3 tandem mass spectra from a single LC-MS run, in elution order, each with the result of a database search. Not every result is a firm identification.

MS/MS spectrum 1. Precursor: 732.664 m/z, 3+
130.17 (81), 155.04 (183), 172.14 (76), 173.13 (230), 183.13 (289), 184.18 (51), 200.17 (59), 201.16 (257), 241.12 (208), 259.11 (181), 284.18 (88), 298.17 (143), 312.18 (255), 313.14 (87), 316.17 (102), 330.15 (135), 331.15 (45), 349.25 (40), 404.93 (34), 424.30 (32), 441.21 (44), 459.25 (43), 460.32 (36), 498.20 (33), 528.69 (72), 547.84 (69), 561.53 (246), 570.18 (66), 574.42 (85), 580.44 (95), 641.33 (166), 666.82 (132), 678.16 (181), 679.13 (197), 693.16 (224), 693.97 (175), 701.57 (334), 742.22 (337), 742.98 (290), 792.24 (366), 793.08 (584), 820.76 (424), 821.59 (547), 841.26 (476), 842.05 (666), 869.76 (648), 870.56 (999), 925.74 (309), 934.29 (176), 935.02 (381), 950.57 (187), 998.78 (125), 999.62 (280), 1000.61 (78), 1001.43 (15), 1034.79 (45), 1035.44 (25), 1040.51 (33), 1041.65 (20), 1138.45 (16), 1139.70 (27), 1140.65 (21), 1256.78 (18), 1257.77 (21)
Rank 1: EAEEGPTGASESQDS(+79.97)PRKLK [90%]
Molecular formula: C86H143N26O39P | Protein's organism: Homo sapiens
Assignments: y16++ 869.76, y15++ 841.26, y16-H3PO4++ 820.76, y14++ or y15-H3PO4++ 792.24, y13++ 742.22, b2-H2O+ 183.13, b2+ 201.16, b3-H2O+ 312.18, a2+ 173.13, y13-H3PO4++ 693.16, y11++ 678.16, y17++ 934.29, y5+ 641.33, b3+ 330.15, y18++ 998.78, y1-NH3+ 130.17, b4-H2O+ 441.21, b4+ 459.25, y6++ 404.93, b5-H2O+ 498.20, y11-H3PO4+ 1256.78, y9+ 1138.45

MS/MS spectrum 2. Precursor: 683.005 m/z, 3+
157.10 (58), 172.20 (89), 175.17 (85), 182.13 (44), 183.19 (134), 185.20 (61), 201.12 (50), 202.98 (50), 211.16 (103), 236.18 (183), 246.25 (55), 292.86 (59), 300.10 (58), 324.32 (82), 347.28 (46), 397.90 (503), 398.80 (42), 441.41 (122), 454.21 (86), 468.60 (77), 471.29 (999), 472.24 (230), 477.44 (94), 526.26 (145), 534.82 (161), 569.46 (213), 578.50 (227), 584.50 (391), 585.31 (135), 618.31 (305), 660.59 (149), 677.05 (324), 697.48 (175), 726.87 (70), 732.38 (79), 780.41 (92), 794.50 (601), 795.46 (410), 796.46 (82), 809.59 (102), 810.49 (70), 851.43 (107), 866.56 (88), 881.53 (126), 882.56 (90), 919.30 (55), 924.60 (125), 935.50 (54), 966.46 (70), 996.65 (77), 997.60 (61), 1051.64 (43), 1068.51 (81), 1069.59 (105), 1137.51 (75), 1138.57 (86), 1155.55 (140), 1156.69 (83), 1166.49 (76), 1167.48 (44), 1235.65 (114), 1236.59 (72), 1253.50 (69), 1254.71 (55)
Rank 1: LAERAAS(+79.97)QGSDSPLLPAQR [70%] / LAERAASQGS(+79.97)DSPLLPAQR [20%] / other [10%]
Protein's organism: Homo sapiens
Assignments under the best match: y4+ 471.29, y7+ 794.50, y7++ 397.90, y5+ 584.50, precursor-H2O+++ 677.05, b12-H2O++ 618.31, y4+ 13C 472.24, b12-H3PO4++ 578.50, y6+ 697.48, b11-H3PO4++ 534.82, b10++ 526.26, b12-H3PO4+ 1155.55, y5+ 13C 585.31, y8+ 881.53, y8++ 441.41, b10-H3PO4++ 477.44, y8+ 13C 882.56, b9-H3PO4+ 866.56, y4-NH3+ or b8++ 454.21, y1+ 175.17, b12-H3PO4+ 13C 1156.69, b11-H3PO4+ 1068.51, b14++ 732.38, y9+ 996.65, b11+ 1166.49, b12+ 1253.50, y9+ 13C 997.60, b2+ 185.20, y5++ 292.86, b11+ 13C 1167.48

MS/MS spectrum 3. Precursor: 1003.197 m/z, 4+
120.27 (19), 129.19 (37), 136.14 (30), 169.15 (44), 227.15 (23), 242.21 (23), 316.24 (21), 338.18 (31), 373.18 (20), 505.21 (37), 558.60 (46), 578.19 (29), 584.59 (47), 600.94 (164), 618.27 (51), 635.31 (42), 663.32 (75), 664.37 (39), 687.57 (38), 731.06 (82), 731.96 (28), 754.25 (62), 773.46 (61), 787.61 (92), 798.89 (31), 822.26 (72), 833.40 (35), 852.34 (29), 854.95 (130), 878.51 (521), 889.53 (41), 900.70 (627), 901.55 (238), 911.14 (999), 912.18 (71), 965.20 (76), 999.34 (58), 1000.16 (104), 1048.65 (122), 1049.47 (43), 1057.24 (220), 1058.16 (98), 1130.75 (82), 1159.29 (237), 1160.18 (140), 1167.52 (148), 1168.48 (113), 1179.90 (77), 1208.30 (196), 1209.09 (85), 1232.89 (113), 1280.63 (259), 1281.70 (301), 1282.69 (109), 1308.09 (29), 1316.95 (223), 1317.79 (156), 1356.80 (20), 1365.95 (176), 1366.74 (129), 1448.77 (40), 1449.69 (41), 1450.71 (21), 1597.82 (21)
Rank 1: LKYEEPEYDIPAFGFDS(+79.97)EPELSEEPVEDRASGER [98%]
Molecular formula: C173H254N41O67P | Protein's organism: Homo sapiens
Assignments: y24+++ 911.14, b15++ or y16++ 900.70, y23+++ 878.51, y22++ 1281.70, b10+ 1280.63, y21-H3PO4++ 1159.29, y23++ or y24-H3PO4++ 1316.95, b18-H3PO4++ or y19-H3PO4++ 1057.24, y21++ 1208.30, y24++ 1365.95, b9+ 1167.52, y22+++ 854.95, y18++ 1048.65, y22-H3PO4++ 1232.89, b9+ 13C 1168.48, y14++ 787.61, y13++ 731.06, y20-H3PO4++ 1130.75, y17++ 965.20, b5+ 663.32, a5+ 635.31, b7+ 889.53, b12+ 13C 1449.69, b12+ 1448.77, b5+ 13C 664.37, y12++ 687.57, y6++ 338.18, Imm-Y 136.14, y23-H2O++ 1308.09, b2+ 242.21, Imm-F 120.27

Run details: The specimen is from Homo sapiens. Interactome study of the invadopodia scaffold protein TKS5 (SH3PXD2A) in MDA-MB-231 breast cancer cells plated for 90 min on fibrillar type I collagen. Anti-GFP immunoprecipitates from cells stably expressing TKS5-GFP were compared with those from parental cells not expressing TKS5-GFP, in biological triplicate. Proteolysis: trypsin. Mass spectrometer: Orbitrap Fusion. Fragmentation method: HCD. Fragment masses are of low resolution, good to about 0.5 m/z.